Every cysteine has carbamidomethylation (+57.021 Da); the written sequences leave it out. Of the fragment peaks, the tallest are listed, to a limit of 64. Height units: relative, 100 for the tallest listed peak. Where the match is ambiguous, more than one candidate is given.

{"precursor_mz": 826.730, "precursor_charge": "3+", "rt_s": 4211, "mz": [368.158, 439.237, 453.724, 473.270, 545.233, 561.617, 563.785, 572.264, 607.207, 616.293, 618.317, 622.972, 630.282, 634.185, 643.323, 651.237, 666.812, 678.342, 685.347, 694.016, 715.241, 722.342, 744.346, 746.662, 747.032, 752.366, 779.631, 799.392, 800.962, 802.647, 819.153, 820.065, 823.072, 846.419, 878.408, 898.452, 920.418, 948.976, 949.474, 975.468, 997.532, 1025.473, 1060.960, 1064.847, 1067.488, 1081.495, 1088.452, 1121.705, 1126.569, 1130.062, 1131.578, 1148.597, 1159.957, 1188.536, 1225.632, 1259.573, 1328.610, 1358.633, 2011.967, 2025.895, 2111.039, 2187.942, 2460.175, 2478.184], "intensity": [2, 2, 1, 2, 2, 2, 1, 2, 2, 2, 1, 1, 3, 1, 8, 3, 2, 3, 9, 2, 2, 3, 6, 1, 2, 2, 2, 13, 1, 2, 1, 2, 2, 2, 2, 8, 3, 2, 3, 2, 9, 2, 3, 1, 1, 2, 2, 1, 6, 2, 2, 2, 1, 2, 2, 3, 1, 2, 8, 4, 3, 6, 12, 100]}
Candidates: {"[-17.0265]-QQQVDPVKEIHSMEEVNTLDR": "probable, 90%"}
Calculated monoisotopic mass: 2477.1857 Da
Bond coverage: 10 of 20
Source protein: Endoplasmic reticulum protein 44 (erp44, A0A8C9WWT7)
Position in protein: 127-147
Observed mass: 2477.168 Da
Peak identities:
* 618.32 = y5
* 846.42 = y7
* 975.47 = y8
* 722.34 = y12^2
* 948.98 = y16^2
* 2011.97 = y17
* 2111.04 = y18
* 747.03 = y19^3
* 368.16 = b3
* 1148.60 = b10
* 643.32 = b11^2
* 752.37 = b13^2
* 1131.58 = b10-NH3
* 678.34 = b12-NH3^2
* 2478.18 = precursor
* 949.47 = y16^2 isotope

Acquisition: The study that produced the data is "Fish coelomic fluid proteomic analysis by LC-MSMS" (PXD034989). For digestion, trypsin was used. The peptides were measured on timsTOF Pro.